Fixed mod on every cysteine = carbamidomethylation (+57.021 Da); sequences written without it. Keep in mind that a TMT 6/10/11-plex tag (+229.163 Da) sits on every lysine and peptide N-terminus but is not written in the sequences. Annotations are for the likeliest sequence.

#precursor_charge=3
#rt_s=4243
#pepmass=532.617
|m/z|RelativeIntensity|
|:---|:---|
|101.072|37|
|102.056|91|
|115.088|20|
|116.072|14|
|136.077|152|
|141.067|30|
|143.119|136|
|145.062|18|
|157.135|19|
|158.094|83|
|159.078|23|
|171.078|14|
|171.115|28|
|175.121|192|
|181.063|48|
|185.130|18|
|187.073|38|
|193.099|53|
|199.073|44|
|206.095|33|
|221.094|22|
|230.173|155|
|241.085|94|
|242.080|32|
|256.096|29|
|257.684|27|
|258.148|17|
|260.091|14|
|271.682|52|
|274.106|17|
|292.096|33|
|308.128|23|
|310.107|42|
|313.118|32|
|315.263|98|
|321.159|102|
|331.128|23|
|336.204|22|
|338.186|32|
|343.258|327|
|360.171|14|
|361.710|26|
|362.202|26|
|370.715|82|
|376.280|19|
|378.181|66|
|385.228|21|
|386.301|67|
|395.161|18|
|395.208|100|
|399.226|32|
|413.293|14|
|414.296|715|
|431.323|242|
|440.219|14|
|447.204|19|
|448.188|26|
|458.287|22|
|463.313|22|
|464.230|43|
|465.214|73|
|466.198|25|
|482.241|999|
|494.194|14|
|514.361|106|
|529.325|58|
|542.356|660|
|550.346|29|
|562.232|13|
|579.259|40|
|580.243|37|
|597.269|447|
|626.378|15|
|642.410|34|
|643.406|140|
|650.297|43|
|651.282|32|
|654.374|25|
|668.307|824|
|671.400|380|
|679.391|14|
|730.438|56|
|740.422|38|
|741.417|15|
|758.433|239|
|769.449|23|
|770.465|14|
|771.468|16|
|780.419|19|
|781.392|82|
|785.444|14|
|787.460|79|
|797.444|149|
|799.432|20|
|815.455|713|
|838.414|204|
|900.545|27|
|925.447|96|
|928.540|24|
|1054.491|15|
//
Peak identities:
- 175.121: y1+ +R
- 338.186: y2+ +Y
- 395.208: y3+ +G
- 482.241: y4+ +S
- 597.269: y5+ +D
- 668.307: y6+ +A
- 781.392: y7+ +I
- 838.414: y8+ +G
- 925.447: y9+ +S
- 1054.491: y10+ +E
- 343.258: b1+ +L
- 414.296: b2+ +A
- 542.356: b3+ +Q
- 671.400: b4+ +E
- 758.433: b5+ +S
- 815.455: b6+ +G
- 928.540: b7+ +I
- 158.094: y1-NH3+
- 321.159: y2-NH3+
- 378.181: y3-NH3+
- 464.230: y4-H2O+
- 465.214: y4-NH3+
- 579.259: y5-H2O+
- 580.243: y5-NH3+
- 650.297: y6-H2O+
- 651.282: y6-NH3+
- 654.374: b4-NH3+
- 740.422: b5-H2O+
- 797.444: b6-H2O+
- 315.263: a1+
- 386.301: a2+
- 514.361: a3+
- 643.406: a4+
- 730.438: a5+
- 787.460: a6+
- 900.545: a7+
- 143.119: GI-CO internal
- 145.062: SG internal
- 157.135: IA-CO internal
- 159.078: AD-CO internal
- 171.115: GI internal
- 185.130: IA internal
- 187.073: AD internal
- 193.099: GY-CO internal
- 221.094: GY internal
- 242.080: DSG-H2O internal
- 256.096: ESG-H2O internal
- 258.148: SGI internal
- 260.091: DSG internal
- 274.106: ESG internal
- 308.128: SGY internal
- 331.128: ADSG internal
- 101.072: imm Q
- 102.056: imm E
- 136.077: imm Y
- 230.173: intact tag
Best hit: LAQESGIADSGYR (99%)
Modified residues: only the fixed ones
Chemical formula: C65[13C]4H111N18[15N]O24
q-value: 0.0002
Source protein: Histidine triad (HIT) protein (Dhaf_4293, B8FUM8)
Residues: 71-83
Neutral mass: 1594.829 Da

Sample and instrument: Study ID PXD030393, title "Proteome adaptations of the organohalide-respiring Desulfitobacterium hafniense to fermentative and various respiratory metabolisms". The sample comes from Desulfitobacterium hafniense DCB-2. Sample details: strain: DCB-2; material: cells; extract: OFF-Gel peptide fraction; fraction: 01. Protease: trypsin. The spectra come from Orbitrap Fusion Lumos, and fragmentation was by HCD.